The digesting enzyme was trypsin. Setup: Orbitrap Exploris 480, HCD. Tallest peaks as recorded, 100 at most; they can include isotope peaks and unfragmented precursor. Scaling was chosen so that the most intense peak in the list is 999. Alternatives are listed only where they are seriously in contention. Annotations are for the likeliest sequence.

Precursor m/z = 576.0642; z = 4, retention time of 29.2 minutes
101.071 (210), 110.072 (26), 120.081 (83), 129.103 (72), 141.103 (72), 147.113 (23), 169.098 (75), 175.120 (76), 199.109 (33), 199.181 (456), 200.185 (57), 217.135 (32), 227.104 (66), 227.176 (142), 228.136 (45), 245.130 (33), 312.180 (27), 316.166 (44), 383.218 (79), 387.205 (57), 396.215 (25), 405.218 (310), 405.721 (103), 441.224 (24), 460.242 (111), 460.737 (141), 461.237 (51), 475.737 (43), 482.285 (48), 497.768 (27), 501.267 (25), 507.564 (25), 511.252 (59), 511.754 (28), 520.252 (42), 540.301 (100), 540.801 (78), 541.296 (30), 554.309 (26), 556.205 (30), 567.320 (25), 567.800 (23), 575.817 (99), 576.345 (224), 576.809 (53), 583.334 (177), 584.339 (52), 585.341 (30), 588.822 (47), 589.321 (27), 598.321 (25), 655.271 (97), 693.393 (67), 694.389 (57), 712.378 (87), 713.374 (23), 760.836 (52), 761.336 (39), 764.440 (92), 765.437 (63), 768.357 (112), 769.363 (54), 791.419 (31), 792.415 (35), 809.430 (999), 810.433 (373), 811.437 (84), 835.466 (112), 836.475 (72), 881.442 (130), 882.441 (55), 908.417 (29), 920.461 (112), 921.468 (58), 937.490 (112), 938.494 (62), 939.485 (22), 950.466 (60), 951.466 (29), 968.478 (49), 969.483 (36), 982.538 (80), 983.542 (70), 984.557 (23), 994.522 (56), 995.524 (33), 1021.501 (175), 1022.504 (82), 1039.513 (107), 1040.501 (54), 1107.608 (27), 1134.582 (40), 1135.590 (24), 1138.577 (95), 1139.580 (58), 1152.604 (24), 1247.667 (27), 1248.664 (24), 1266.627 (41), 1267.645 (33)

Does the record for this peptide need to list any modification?
The answer is no.

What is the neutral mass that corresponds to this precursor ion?
(m/z − 1.00728) × 4 = 2300.228 Da.

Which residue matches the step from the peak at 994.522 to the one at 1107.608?
The separation is 113.086, consistent with leucine or isoleucine (L/I) at residue mass 113.084.

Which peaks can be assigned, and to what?
ion	m/z
y1 +R	175.120
y2 +H	312.180
y3 +A	383.218
y4 +V	482.285
y5 +T	583.334
y6 +E	712.378
y7 +P	809.430
y7^2+	405.218
y8 +Q	937.490
b2 +II	227.176
b8	881.442
b8^2+	441.224
b9 +I	994.522
b9^2+	497.768
b10 +L	1107.608
b10^2+	554.309
y7-18	791.419
y7-18^2+	396.215
y8-17	920.461
y8-18^2+	460.242
y8-17^2+	460.737
b11-18^2+	588.822
b12-18	1247.667
a2	199.181
internal PE-28	199.109
internal PE	227.104
internal VQ	228.136
immonium Q	101.071
immonium H	110.072
a2 M+1	200.185
y7^2+ M+1	405.721
y8-17^2+ M+1	461.237
y5 M+1	584.339
y5 M+2	585.341
b11-18^2+ M+1	589.321
y7 M+1	810.433
y7 M+2	811.437
b8 M+1	882.441
y8-17 M+1	921.468
y8 M+1	938.494
b9 M+1	995.524
b12-18 M+1	1248.664

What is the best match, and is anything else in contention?
IITDSDHVILSAVQPETVAHR
ID confidence: 0.99

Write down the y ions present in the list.
y1, y2, y3, y4, y5, y6, y7 and y8.

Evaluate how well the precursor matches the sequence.
The deviation from the calculated m/z of 576.0604 is +6.6 ppm.

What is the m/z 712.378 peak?
The peak at m/z 712.378 is the ion y6, which here means the last 6 residues (ETVAHR), charge 1+.

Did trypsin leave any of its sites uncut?
No site was missed.